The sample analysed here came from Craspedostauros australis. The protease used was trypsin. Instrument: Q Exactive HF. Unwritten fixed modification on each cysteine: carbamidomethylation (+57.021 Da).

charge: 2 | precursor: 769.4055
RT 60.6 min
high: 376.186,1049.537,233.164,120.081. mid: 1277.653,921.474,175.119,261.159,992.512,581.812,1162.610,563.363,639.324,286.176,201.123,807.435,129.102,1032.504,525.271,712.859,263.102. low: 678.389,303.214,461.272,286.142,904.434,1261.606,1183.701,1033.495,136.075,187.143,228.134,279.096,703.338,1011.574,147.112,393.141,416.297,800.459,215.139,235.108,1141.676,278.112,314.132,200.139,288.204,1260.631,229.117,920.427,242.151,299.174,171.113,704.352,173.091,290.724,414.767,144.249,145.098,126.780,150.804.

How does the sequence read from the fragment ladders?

The neutral mass calculated from the precursor m/z 769.4055 and charge 2+ is 1536.796 Da.

y series | from C-terminus | start H2O + H+ (19.018):
y1 175.119: +156.101 = R
y2 303.214: +128.095 = K
y3 416.297: +113.083 = L/I
y4 563.363: +147.066 = F
y5 678.389: +115.026 = D
y6 807.435: +129.046 = E
y7 921.474: +114.039 = N
y8 992.512: +71.038 = A
y9 1049.537: +57.025 = G
y10 1162.610: +113.073 = L/I
y11 1277.653: +115.043 = D
Subtract the last y ion from the whole peptide (MH+): 260.15 = maybe F + L/I; order not shown

b series, read from the N-terminus, starting from a proton (1.007):
b2 261.159: +260.152 = maybe F + L/I; order not shown
b3 376.186: +115.027 = D

Together the steps give [gap 260.152]DLGANEDFLKR, with each open stretch written as its mass. I and L are not distinguished.

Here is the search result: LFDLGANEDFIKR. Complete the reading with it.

Gap 260.152 -> LF (260.152)
The whole peptide comes to 1536.794 Da, against 1536.796 measured.

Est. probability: 0.99
Marked peaks: 376.186 (b3), 1049.537 (y9), 233.164 (a2), 120.081 (Imm-F), 1277.653 (y11), 921.474 (y7), 175.119 (y1), 261.159 (b2), 992.512 (y8), 581.812 (y10(2+)), 1162.610 (y10), 563.363 (y4), 639.324 (y11(2+)), 201.123 (DL-CO internal), 807.435 (y6), 1032.504 (y9-NH3), 525.271 (y9(2+)), 712.859 (y12(2+)), 263.102 (FD internal), 678.389 (y5), 303.214 (y2), 416.297 (y3), 235.108 (FD-CO internal), 1260.631 (y11-NH3), 229.117 (DL internal), 242.151 (LGA internal), 171.113 (LG internal), 704.352 (y12-NH3(2+))